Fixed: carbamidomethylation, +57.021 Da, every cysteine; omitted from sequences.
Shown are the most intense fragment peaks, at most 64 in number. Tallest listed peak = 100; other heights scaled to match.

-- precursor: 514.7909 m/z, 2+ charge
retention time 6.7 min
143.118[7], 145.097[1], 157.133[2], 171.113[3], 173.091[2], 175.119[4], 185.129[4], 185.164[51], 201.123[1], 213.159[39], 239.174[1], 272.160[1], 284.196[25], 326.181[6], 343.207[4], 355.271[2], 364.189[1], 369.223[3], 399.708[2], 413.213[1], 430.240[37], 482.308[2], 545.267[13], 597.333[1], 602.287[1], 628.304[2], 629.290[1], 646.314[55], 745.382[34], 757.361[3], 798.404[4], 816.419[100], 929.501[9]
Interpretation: VLAVTDSPAR
Confidence in the match: 0.99
Molecular formula: C44H77N13O15
Monoisotopic mass: 1027.5662 Da
Share of listed intensity explained: 96%
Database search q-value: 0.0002
Observed mass: 1027.567 Da
Order not fixed by the main ion series: P8-A9
Annotation: y8 = 816.42 | y6 = 646.31 | a2 = 185.16 | b2 = 213.16 | y4 = 430.24 | y7 = 745.38 | b3 = 284.20 | y5 = 545.27 | y9 = 929.50 | AV-CO internal = 143.12 | y3-NH3 = 326.18 | LA internal = 185.13 | y8-H2O = 798.40 | y1 = 175.12 | y3 = 343.21 | AV internal = 171.11 | y6-H2O = 628.30 | y8-H2O++ = 399.71 | LA-CO internal = 157.13 | AVT internal = 272.16 | y4-NH3 = 413.21 | VT internal = 201.12 | y7-H2O++ = 364.19 | y6-NH3 = 629.29

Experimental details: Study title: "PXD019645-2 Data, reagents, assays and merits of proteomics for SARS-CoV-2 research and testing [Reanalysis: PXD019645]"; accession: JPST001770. Cleavage enzyme: trypsin. The mass spectrometer used for acquisition was Orbitrap Fusion Lumos.